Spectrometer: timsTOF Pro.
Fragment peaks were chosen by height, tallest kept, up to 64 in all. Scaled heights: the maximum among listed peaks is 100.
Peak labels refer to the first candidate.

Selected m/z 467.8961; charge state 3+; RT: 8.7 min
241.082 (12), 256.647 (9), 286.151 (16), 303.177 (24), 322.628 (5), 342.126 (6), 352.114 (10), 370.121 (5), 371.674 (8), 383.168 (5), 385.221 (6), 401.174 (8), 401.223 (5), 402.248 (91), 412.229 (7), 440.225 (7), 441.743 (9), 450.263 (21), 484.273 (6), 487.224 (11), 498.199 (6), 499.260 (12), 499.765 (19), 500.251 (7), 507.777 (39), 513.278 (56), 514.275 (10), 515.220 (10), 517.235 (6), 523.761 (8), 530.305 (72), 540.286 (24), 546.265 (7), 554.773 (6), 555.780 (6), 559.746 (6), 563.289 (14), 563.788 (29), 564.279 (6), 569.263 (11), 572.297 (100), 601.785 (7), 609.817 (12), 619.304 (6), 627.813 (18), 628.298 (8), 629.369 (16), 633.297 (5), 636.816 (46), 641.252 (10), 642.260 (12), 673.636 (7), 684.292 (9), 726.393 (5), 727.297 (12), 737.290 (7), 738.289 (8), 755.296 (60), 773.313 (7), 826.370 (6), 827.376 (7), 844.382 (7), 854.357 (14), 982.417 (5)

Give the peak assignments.
241.08 b2-H2O | 286.15 y2-NH3 | 303.18 y2 | 370.12 b3-H2O | 385.22 y3-NH3 | 402.25 y3 | 441.74 y7-NH3++ | 450.26 y7++ | 499.26 y8-NH3++ | 507.78 y8++ | 513.28 y4-NH3 | 515.22 EDRN internal | 530.31 y4 | 563.29 y9-H2O++ | 563.79 y9-NH3++ | 572.30 y9++ | 627.81 y10-H2O++ | 628.30 y10-NH3++ | 629.37 y5 | 636.82 y10++ | 641.25 b5-H2O | 726.39 y6-NH3 | 755.30 b6-H2O | 773.31 b6 | 854.36 b7-H2O | 982.42 b8-H2O

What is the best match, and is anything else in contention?
EEEDRNVQVQR (99%)

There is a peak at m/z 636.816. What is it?
The signal at m/z 636.816 corresponds to y10++, namely the last 10 residues (EEDRNVQVQR), charge 2+.

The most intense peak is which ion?
m/z 572.297 is labelled y9++, which refers to the last 9 residues (EDRNVQVQR), charge 2+.

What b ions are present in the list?
b6.